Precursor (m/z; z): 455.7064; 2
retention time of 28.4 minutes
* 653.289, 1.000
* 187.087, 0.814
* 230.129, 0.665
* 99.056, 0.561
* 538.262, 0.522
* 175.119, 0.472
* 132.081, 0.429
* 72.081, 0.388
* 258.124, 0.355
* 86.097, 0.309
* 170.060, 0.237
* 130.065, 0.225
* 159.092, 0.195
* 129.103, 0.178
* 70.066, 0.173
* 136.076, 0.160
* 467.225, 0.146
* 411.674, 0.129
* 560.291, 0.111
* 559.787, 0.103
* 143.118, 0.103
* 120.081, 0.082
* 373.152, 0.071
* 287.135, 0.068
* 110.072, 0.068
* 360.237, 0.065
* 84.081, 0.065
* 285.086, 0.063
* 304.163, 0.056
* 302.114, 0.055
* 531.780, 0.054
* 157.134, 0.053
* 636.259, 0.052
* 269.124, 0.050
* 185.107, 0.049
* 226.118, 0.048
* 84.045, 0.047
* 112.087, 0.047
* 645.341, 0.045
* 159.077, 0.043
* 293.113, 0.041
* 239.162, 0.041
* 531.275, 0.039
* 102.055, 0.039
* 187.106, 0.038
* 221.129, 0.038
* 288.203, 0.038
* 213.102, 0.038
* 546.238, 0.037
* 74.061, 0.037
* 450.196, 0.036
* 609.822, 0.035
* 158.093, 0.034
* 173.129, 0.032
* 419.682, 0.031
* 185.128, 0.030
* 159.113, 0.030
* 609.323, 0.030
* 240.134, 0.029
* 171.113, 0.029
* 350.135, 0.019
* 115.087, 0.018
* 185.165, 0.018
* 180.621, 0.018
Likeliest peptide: AWDAYER (high)
Formula: C41H55N11O13
Calculated monoisotopic mass: 909.3981 Da
Precursor mass error: +0.2 ppm
Explained intensity: 46%
Bonds covered: 5 of 6
From protein: DUF1704 domain-containing protein (FRAAL5442, Q0REN3)
Residues: 13-19
Precursor neutral mass: 909.398 Da
Identified fragments:
* 653.289, 1.000 y5
* 187.087, 0.814 none
* 230.129, 0.665 a2
* 99.056, 0.561 none
* 538.262, 0.522 y4
* 175.119, 0.472 y1
* 132.081, 0.429 none
* 72.081, 0.388 none
* 258.124, 0.355 b2
* 86.097, 0.309 none
* 170.060, 0.237 none
* 130.065, 0.225 none
* 159.092, 0.195 immonium W
* 129.103, 0.178 none
* 70.066, 0.173 none
* 136.076, 0.160 immonium Y
* 467.225, 0.146 y3
* 411.674, 0.129 y6-NH3 2+
* 560.291, 0.111 none
* 559.787, 0.103 none
* 143.118, 0.103 none
* 120.081, 0.082 none
* 373.152, 0.071 b3
* 287.135, 0.068 y2-NH3
* 110.072, 0.068 none
* 360.237, 0.065 none
* 84.081, 0.065 none
* 285.086, 0.063 none
* 304.163, 0.056 y2
* 302.114, 0.055 internal WD
* 531.780, 0.054 none
* 157.134, 0.053 none
* 636.259, 0.052 y5-NH3
* 269.124, 0.050 none
* 185.107, 0.049 none
* 226.118, 0.048 none
* 84.045, 0.047 immonium E-H2O
* 112.087, 0.047 immonium R-NH3
* 645.341, 0.045 none
* 159.077, 0.043 none
* 293.113, 0.041 internal YE
* 239.162, 0.041 none
* 531.275, 0.039 none
* 102.055, 0.039 immonium E
* 187.106, 0.038 none
* 221.129, 0.038 none
* 288.203, 0.038 none
* 213.102, 0.038 none
* 546.238, 0.037 none
* 74.061, 0.037 none
* 450.196, 0.036 y3-NH3
* 609.822, 0.035 none
* 158.093, 0.034 y1-NH3
* 173.129, 0.032 none
* 419.682, 0.031 none
* 185.128, 0.030 none
* 159.113, 0.030 none
* 609.323, 0.030 none
* 240.134, 0.029 none
* 171.113, 0.029 none
* 350.135, 0.019 internal DAY
* 115.087, 0.018 none
* 185.165, 0.018 none
* 180.621, 0.018 none

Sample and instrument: Species of origin: Frankia alni ACN14a. Experimental condition: strain: ACN14a. The protease here was trypsin. The peptides were measured on Q Exactive.